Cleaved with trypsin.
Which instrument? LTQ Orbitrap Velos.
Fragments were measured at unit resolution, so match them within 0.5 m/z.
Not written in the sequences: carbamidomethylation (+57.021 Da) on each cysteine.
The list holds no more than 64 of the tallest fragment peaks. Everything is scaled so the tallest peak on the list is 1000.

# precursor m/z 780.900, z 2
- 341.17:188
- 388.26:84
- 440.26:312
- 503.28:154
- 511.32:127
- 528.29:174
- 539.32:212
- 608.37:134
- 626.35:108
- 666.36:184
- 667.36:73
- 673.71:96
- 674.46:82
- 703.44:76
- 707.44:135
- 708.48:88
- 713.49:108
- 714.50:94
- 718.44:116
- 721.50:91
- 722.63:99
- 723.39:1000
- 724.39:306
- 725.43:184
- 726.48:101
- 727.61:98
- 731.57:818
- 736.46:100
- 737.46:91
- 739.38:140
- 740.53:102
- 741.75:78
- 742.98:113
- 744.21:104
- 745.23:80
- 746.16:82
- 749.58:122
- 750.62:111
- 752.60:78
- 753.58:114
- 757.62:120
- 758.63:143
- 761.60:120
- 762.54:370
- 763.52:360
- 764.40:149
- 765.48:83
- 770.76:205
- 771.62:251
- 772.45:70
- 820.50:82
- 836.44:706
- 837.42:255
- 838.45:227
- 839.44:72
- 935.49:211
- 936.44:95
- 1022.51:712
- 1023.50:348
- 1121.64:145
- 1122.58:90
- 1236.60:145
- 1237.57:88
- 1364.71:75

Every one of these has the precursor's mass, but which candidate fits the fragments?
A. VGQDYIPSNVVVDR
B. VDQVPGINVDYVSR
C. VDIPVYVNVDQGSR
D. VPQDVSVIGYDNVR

Choose D, VPQDVSVIGYDNVR. For the b and y ions, the match counts are 1 for A, 5 for B, 3 for C and 17 for D.

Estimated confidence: firm
Fragment assignments: {"388.26": "y3 +NVR", "503.28": "y4 +D", "666.36": "y5 +Y", "723.39": "y6 +G", "836.44": "y7 +I", "935.49": "y8 +V", "1022.51": "y9 +S", "1121.64": "y10 +V", "1236.60": "y11 +D", "1364.71": "y12 +Q", "731.57": "y13²⁺ +P", "440.26": "b4", "539.32": "b5 +V", "626.35": "b6 +S", "608.37": "b6-H2O", "707.44": "b7-H2O", "820.50": "b8-H2O", "511.32": "a5", "667.36": "y5 isotope", "724.39": "y6 isotope", "837.42": "y7 isotope", "936.44": "y8 isotope", "1023.50": "y9 isotope", "1122.58": "y10 isotope", "1237.57": "y11 isotope"}